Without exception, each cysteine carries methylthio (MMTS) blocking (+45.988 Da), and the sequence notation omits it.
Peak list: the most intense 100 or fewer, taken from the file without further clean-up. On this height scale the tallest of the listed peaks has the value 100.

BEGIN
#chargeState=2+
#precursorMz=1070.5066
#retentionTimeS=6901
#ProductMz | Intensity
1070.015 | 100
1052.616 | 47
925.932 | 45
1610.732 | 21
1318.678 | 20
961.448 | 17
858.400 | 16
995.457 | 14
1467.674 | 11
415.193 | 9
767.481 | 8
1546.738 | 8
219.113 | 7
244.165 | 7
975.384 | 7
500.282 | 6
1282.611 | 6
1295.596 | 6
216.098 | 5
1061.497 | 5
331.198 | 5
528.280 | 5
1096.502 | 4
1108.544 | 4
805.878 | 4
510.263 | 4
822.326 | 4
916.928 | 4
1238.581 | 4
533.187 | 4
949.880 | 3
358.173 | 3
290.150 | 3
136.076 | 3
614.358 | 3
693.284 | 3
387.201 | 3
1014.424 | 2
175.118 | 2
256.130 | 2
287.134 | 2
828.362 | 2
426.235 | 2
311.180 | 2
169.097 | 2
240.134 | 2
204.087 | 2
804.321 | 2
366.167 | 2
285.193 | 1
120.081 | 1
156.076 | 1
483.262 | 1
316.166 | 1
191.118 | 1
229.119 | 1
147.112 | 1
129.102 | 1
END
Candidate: FAAPASQCPIIHPDWESPK
Confidence: firm
Chemical formula: C97H142N24O27S2
Backbone bonds with an ion: 11 of 18
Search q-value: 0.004
Precursor neutral mass: 2138.999 Da
Order taken from the database: F1-A2, A5-Q7, P9-I10, P13-E16
Peak assignments: 147.112 y1+, 244.165 y2+, 331.198 y3+, 858.400 y7+, 995.457 y8+, 1108.544 y9+, 1318.678 y11+, 1467.674 y12+, 925.932 y16++, 961.448 y17++, 219.113 b2+, 290.150 b3+, 387.201 b4+, 822.326 b8+, 1282.611 b12+, 129.102 y1-H2O+, 916.928 y16-H2O++, 804.321 b8-H2O+, 191.118 a2+, 1061.497 precursor-H2O++, 169.097 internal-AP, 216.098 internal-SQ, 240.134 internal-AAP, 256.130 internal-PAS, 287.134 internal-ASQ, 533.187 internal-PASQC, 120.081 F immonium

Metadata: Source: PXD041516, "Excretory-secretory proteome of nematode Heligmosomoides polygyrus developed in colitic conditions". Derived from Heligmosomoides polygyrus bakeri. The study compares the excretory-secretory proteins of Heligmosomoides polygyrus bakeri fourth-stage larvae, males and females, that developed in mice with dextran sulphate sodium-induced colitis or in untreated control mice. Larvae were collected six days after infection, cultured by sex, and their secreted proteins identified by LC-MS/MS. The digesting enzyme was trypsin. Spectrometer: LTQ Orbitrap Elite.